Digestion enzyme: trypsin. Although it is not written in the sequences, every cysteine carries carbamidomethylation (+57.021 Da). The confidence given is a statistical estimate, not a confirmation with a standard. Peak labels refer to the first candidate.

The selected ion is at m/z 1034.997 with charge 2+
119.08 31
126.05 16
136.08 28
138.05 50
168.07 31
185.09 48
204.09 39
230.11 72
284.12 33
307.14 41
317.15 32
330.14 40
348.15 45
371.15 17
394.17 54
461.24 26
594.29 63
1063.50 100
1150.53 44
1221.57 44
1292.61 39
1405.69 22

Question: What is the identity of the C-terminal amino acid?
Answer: Lysine (K)

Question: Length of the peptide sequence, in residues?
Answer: A total of 20 residues.

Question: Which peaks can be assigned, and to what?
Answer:
136.08: immonium Y
185.09: SP internal
230.11: b2
284.12: PGE internal
307.14: y2
317.15: b3
330.14: PSY-H2O internal
348.15: PSY internal
371.15: SPGE internal
394.17: y3
461.24: PSYL internal
594.29: y5
1063.50: y10
1150.53: y11
1221.57: y12
1292.61: y13
1405.69: y14

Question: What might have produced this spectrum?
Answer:
1) TQSPSYLAASPGESVSISCK (0.99)

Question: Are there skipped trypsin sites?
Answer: No.